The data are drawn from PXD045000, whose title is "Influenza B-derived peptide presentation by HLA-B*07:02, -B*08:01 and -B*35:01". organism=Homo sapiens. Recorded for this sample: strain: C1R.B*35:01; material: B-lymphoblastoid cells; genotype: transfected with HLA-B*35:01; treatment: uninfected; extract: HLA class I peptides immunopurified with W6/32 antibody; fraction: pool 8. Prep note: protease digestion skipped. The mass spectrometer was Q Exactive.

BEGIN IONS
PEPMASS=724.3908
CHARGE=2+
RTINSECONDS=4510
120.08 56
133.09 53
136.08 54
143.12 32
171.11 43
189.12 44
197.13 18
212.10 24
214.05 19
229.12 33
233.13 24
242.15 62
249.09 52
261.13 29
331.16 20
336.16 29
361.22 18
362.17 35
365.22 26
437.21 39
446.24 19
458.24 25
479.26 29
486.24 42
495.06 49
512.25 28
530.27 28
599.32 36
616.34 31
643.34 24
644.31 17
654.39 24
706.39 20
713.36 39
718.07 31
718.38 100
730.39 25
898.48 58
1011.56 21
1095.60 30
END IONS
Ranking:
- GLAFNLNPALTM[Oxidation]IG - 99%
Modifications: oxidation on M12
Elemental formula: C65H106N16O19S
Monoisotopic mass: 1446.7541 Da
Share of listed intensity explained: 67%
Bonds covered: 8 of 13
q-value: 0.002
Protein: Monocarboxylate transporter 1 (SLC16A1, P53985)
Species: Homo sapiens
Measured neutral mass: 1446.767 Da
Fragment matches:
| m/z | ion |
|---|---|
| 120.08 | immonium F |
| 143.12 | a2 |
| 171.11 | b2 |
| 189.12 | y2 |
| 212.10 | int. NP |
| 233.13 | int. M[Oxidation]I-CO |
| 242.15 | b3 |
| 249.09 | int. TM[Oxidation] |
| 261.13 | int. M[Oxidation]I |
| 336.16 | y3 |
| 362.17 | int. LTM[Oxidation] |
| 437.21 | y4 |
| 446.24 | int. LAFN |
| 486.24 | b5-NH3 |
| 530.27 | int. PALTM[Oxidation] |
| 599.32 | b6-NH3 |
| 616.34 | b6 |
| 643.34 | int. PALTM[Oxidation]I |
| 713.36 | b7-NH3 |
| 718.38 | y7 |
| 730.39 | b7 |
| 898.48 | b9 |
| 1011.56 | b10 |
| 1095.60 | b11-NH3 |